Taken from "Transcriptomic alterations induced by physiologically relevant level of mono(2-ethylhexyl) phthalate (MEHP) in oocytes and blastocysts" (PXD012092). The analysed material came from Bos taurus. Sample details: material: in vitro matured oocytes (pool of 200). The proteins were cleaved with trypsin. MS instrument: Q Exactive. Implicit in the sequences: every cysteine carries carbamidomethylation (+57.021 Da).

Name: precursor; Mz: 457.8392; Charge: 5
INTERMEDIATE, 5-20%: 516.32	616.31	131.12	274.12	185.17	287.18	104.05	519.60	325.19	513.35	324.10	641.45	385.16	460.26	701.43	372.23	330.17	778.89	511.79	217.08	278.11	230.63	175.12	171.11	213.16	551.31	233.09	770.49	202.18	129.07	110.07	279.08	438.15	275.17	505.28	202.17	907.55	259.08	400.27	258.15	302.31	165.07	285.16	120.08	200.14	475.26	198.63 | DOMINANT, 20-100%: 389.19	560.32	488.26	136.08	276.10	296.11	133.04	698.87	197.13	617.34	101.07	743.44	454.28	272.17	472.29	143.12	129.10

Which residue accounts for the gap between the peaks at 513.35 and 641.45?
The separation is 128.10, consistent with lysine (K) at residue mass 128.09.

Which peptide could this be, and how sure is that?
M[Oxidation]QLVQLCYNPDHEKLKPR (confidence 99%)

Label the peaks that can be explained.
{"101.07": "Imm-Q", "104.05": "Imm-M", "110.07": "Imm-H", "133.04": "Imm-C(cam)", "136.08": "Imm-Y", "175.12": "y1", "185.17": "int. LV-CO", "213.16": "int. LV", "258.15": "int. EK", "259.08": "b2-NH3", "272.17": "y2", "274.12": "int. LC", "276.10": "b2", "278.11": "int. YN", "296.11": "int. CY-CO", "324.10": "int. CY", "325.19": "b3-CH4SO", "389.19": "b3", "400.27": "y3", "438.15": "int. CYN", "454.28": "y7++", "460.26": "a4", "488.26": "b4", "511.79": "y8++", "513.35": "y4", "519.60": "y12+++", "551.31": "y9-H2O++", "560.32": "y9++", "616.31": "b5", "617.34": "y10++", "641.45": "y5", "698.87": "y11++", "770.49": "y6", "778.89": "y12++", "907.55": "y7"}

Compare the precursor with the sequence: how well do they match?
The m/z calculates to 457.8364, so the error is +6.1 ppm.

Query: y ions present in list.
y1, y2, y3, y4, y5, y6, y7, y8, y9, y10, y11 and y12.

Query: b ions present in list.
b2, b3, b4 and b5.